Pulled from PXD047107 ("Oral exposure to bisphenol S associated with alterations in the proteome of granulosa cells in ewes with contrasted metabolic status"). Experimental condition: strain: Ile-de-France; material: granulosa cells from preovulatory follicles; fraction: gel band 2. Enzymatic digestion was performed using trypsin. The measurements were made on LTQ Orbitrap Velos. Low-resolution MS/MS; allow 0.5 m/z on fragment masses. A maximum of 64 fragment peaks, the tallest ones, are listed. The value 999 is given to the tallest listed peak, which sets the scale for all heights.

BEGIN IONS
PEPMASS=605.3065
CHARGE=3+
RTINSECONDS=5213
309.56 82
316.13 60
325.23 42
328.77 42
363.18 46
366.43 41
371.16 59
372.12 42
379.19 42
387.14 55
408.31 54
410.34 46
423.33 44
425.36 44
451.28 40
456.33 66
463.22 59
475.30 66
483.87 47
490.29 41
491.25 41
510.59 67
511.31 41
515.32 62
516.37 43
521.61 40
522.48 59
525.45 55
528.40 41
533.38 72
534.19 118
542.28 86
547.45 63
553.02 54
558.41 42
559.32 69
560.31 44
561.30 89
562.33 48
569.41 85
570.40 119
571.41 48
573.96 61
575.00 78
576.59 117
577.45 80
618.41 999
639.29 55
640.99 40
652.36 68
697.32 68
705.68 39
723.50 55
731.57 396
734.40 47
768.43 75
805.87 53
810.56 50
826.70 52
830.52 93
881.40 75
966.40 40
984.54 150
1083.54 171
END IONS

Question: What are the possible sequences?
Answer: DAEAFYASEVLPINFK
Estimated confidence: 0.99
Other candidates: none close

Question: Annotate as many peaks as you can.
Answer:
309.56 y5(2+)
316.13 b3
387.14 b4
408.31 y3
534.19 b5
542.28 b10(2+)
618.41 y5
640.99 y11(2+)
697.32 b6
731.57 y6
768.43 b7
830.52 y7
984.54 b9
1083.54 b10

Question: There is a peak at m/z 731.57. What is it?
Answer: The ion observed at m/z 731.57 is y6. It represents the last 6 residues (LPINFK), charge 1+.

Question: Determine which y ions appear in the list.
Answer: y3, y5, y6, y7 and y11.

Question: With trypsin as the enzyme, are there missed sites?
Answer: There are none.